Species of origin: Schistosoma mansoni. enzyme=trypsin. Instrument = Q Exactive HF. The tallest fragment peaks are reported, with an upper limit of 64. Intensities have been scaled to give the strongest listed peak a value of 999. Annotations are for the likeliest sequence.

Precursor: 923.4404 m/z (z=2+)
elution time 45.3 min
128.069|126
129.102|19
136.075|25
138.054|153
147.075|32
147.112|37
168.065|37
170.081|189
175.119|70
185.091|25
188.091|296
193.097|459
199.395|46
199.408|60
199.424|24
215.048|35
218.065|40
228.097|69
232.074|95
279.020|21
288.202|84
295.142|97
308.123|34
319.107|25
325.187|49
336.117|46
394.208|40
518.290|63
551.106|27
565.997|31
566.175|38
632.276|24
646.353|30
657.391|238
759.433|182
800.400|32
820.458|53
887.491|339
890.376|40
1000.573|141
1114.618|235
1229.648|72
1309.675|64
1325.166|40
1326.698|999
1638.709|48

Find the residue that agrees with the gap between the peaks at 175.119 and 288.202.
The separation is 113.083, consistent with leucine or isoleucine (L/I) at residue mass 113.084.

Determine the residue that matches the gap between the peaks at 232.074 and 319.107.
The match is serine (S): gap 87.033, residue mass 87.032.

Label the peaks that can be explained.
  175.12 y1 +R
  288.20 y2 +L
  518.29 y4 +TE
  646.35 y5 +Q
  759.43 y6 +L
  887.49 y7 +Q
  1000.57 y8 +I
  1114.62 y9 +N
  1229.65 y10 +D
  1326.70 y11 +P
  232.07 b2 +AC(+57.02)
  319.11 b3 +S
  1309.68 y11-NH3

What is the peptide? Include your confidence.
1. AC(+57.02)SSNPDNIQLQTELR	almost certain, 99%